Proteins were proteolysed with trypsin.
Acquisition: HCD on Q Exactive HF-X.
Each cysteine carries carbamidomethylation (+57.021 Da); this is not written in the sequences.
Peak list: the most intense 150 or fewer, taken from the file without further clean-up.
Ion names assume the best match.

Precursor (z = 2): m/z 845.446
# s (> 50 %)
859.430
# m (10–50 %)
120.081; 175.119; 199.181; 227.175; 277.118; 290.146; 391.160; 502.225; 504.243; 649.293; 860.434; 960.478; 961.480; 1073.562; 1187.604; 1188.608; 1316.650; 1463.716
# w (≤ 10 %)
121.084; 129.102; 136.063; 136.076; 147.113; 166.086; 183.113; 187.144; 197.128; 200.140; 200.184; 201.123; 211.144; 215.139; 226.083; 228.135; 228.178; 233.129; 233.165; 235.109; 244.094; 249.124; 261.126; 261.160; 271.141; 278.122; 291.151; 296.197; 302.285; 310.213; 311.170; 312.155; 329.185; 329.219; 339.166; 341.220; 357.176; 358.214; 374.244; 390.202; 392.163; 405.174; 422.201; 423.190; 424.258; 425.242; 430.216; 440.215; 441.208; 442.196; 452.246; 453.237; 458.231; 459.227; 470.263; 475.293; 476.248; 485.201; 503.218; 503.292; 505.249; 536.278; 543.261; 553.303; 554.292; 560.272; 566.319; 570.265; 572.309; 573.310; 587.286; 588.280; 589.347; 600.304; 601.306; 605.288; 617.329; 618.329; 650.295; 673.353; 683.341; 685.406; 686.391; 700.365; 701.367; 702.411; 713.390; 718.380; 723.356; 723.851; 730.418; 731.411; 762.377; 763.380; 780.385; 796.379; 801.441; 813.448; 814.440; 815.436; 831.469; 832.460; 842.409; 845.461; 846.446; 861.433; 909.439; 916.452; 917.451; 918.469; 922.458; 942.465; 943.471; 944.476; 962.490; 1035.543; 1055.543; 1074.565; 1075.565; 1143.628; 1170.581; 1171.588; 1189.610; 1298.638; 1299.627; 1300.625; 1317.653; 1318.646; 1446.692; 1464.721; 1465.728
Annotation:
175.119	y1 +R
730.418	y6
405.174	b3 +FQE
504.243	b4 +V
617.329	b5 +L
960.478	b8 +DVE
1073.562	b9 +L
1170.581	b10 +P
713.390	y6-NH3
600.304	b5-NH3
942.465	b8-H2O
1055.543	b9-H2O
476.248	a4
339.166	internal QEV-H2O
357.176	internal QEV
470.263	internal QEVL
120.081	imm F
121.084	imm F isotope
505.249	b4 isotope
601.306	b5-NH3 isotope
618.329	b5 isotope
943.471	b8-H2O isotope
944.476	b8-H2O 2nd isotope
961.480	b8 isotope
962.490	b8 2nd isotope
1074.565	b9 isotope
1075.565	b9 2nd isotope
1171.588	b10 isotope
What it could be:
1. FQEVLDVELPTFPR (weak, 50%)
2. IFPNGLDMALIVDDR as its M+1 isotope (very weak, 25%)
3. other (very weak, 25%)
Observed mass: 1688.877 Da